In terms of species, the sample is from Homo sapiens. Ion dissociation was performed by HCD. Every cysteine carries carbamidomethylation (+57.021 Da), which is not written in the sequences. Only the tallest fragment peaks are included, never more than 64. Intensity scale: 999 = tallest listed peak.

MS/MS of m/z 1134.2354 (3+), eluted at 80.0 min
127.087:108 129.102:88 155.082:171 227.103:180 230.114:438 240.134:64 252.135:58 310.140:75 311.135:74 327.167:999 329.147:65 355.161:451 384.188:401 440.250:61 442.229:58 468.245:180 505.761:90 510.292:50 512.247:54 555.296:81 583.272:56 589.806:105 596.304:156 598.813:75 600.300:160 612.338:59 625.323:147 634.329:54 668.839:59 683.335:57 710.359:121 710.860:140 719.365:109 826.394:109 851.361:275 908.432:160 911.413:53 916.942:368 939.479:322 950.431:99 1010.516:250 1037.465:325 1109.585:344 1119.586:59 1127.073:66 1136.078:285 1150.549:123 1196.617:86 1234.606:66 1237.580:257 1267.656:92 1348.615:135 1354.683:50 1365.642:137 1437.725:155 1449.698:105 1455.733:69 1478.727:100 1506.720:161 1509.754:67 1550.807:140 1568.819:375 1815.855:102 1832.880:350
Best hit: VKEENPEIAVSASTIPEQIQSLSVHDSQGPPN, very strong
Chemical formula: C145H234N40O54 | Monoisotopic mass: 3399.6794 Da | Share of listed intensity explained: 86% | Protein: STE20/SPS1-related proline-alanine-rich protein kinase (STK39, Q9UEW8) | Protein positions: 408-439 | Species: Homo sapiens | Residues the ladder does not order: V1-N5, P6-E7, P16-Q18, H25-S27, P31-N32
Interpreted peaks:
127.087 108 int. GP-CO
129.102 88 ?
155.082 171 int. GP
227.103 180 int. PE
230.114 438 y2+
240.134 64 ?
252.135 58 int. GPP
310.140 75 y3-NH3+
311.135 74 ?
327.167 999 y3+
329.147 65 ?
355.161 451 int. PEQ
384.188 401 y4+
440.250 61 ?
442.229 58 ?
468.245 180 b4-H2O+
505.761 90 b9++
510.292 50 int. PEIAV
512.247 54 y5+
555.296 81 b10++
583.272 56 b5-NH3+
589.806 105 b11-H2O++
596.304 156 int. PEQIQ
598.813 75 b11++
600.300 160 b5+
612.338 59 ?
625.323 147 b12-H2O++
634.329 54 b12++
668.839 59 b13-H2O++
683.335 57 int. PEQIQS
710.359 121 ?
710.860 140 ?
719.365 109 b14-H2O++
826.394 109 b7+
851.361 275 y8+
908.432 160 y17-NH3++
911.413 53 ?
916.942 368 y17++
939.479 322 b8+
950.431 99 y9+
1010.516 250 b9+
1037.465 325 y10+
1109.585 344 b10+
1119.586 59 ?
1127.073 66 ?
1136.078 285 ?
1150.549 123 y11+
1196.617 86 b11+
1234.606 66 ?
1237.580 257 y12+
1267.656 92 b12+
1348.615 135 y13-NH3+
1354.683 50 b13+
1365.642 137 y13+
1437.725 155 b14-H2O+
1449.698 105 y28-NH3++
1455.733 69 b14+
1478.727 100 y14+
1506.720 161 ?
1509.754 67 ?
1550.807 140 b15-H2O+
1568.819 375 b15+
1815.855 102 y17-NH3+
1832.880 350 y17+